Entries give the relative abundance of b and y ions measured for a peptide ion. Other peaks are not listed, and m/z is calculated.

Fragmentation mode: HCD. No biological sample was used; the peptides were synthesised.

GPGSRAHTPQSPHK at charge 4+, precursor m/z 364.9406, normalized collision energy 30
147.11 , 59.3 (y1);
155.08 , 45.7 (b2);
191.12 , 3.8 (y3^2+);
221.78 , 4.1 (b7^3+);
284.17 , 85.7 (y2);
332.17 , 82.6 (b7^2+);
347.19 , 100.0 (y6^2+);
381.22 , 83.8 (y3);
382.69 , 23.9 (b8^2+);
397.71 , 9.7 (y7^2+);
431.22 , 12.2 (b9^2+);
434.89 , 26.5 (y12^3+);
455.24 , 11.6 (b5);
467.24 , 11.6 (y13^3+);
468.26 , 48.8 (y4);
495.25 , 4.0 (b10^2+);
501.76 , 26.5 (y9^2+);
526.27 , 10.6 (b6);
538.77 , 3.2 (b11^2+);
596.32 , 26.8 (y5);
651.84 , 9.9 (y12^2+);
663.33 , 29.1 (b7);
693.37 , 94.0 (y6);
764.38 , 11.5 (b8);
794.42 , 5.5 (y7)

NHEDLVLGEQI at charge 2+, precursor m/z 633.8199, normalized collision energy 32
132.10 , 9.7 (y1);
252.11 , 24.0 (b2);
260.16 , 19.7 (y2);
381.15 , 12.5 (b3);
439.72 , 2.7 (b8^2+);
496.18 , 35.3 (b4);
559.31 , 3.8 (y5);
609.26 , 71.7 (b5);
708.33 , 100.0 (b6);
821.42 , 33.2 (b7);
878.44 , 27.4 (b8);
1007.48 , 20.9 (b9);
1135.54 , 4.5 (b10)

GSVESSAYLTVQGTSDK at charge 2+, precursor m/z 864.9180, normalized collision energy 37
147.11 , 26.3 (y1);
244.13 , 17.6 (b3);
262.14 , 29.2 (y2);
349.17 , 43.9 (y3);
373.17 , 10.3 (b4);
450.22 , 31.3 (y4);
507.24 , 100.0 (y5);
618.27 , 82.3 (b7);
635.30 , 70.1 (y6);
734.37 , 57.4 (y7);
835.42 , 92.6 (y8);
948.50 , 60.5 (y9);
1111.56 , 46.1 (y10);
1182.60 , 20.8 (y11);
1269.63 , 10.6 (y12);
1356.66 , 19.1 (y13);
1485.71 , 10.3 (y14)

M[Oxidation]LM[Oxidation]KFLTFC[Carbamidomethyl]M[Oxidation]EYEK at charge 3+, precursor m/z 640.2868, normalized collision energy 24
147.11 , 20.7 (y1);
261.13 , 13.7 (b2);
276.16 , 3.0 (y2);
398.71 , 8.5 (b6^2+);
408.16 , 5.8 (b3);
438.17 , 25.5 (y6^2+);
439.22 , 9.8 (y3);
449.23 , 35.8 (b7^2+);
511.70 , 53.9 (y7^2+);
522.77 , 5.7 (b8^2+);
536.26 , 11.2 (b4);
562.23 , 32.1 (y8^2+);
568.26 , 14.1 (y4);
602.78 , 3.0 (b9^2+);
683.33 , 33.5 (b5);
715.30 , 31.7 (y5);
740.82 , 3.8 (b11^2+);
756.35 , 11.0 (y11^2+);
796.41 , 39.0 (b6);
829.87 , 44.9 (y12^2+);
875.33 , 100.0 (y6);
886.41 , 11.0 (y13^2+);
897.46 , 28.3 (b7);
1022.40 , 68.5 (y7);
1044.53 , 10.3 (b8);
1123.44 , 39.9 (y8)

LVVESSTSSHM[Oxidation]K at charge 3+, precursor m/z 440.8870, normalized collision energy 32
147.11 , 10.2 (y1);
213.16 , 100.0 (b2);
216.11 , 0.8 (y3^2+);
259.62 , 0.8 (y4^2+);
294.15 , 39.7 (y2);
303.14 , 4.4 (y5^2+);
312.23 , 5.3 (b3);
353.66 , 15.0 (y6^2+);
397.18 , 15.8 (y7^2+);
431.21 , 28.9 (y3);
440.70 , 42.7 (y8^2+);
505.22 , 27.7 (y9^2+);
518.24 , 29.5 (y4);
554.75 , 26.7 (y10^2+);
604.28 , 3.2 (y11^2+);
605.27 , 48.2 (y5);
706.32 , 33.3 (y6);
793.35 , 29.4 (y7);
880.38 , 96.2 (y8);
1009.43 , 31.2 (y9);
1108.49 , 1.9 (y10)

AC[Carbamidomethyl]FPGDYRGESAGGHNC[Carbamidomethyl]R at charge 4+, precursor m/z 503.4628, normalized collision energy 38
175.12 , 21.6 (y1);
232.08 , 43.7 (b2);
293.63 , 21.8 (y4^2+);
322.14 , 5.4 (y5^2+);
335.15 , 9.5 (y2);
350.65 , 15.9 (y6^2+);
386.17 , 6.5 (y7^2+);
429.69 , 4.6 (y8^2+);
449.19 , 39.6 (y3);
455.20 , 21.5 (y12^3+);
512.55 , 2.4 (y14^3+);
544.90 , 49.1 (y15^3+);
586.25 , 11.5 (y4);
600.77 , 2.3 (y11^2+);
643.27 , 9.4 (y5);
682.30 , 100.0 (y12^2+);
700.29 , 23.7 (y6);
739.81 , 11.6 (y13^2+);
768.32 , 78.4 (y14^2+);
771.33 , 7.8 (y7);
816.85 , 29.3 (y15^2+);
858.36 , 10.3 (y8);
1044.43 , 10.5 (y10)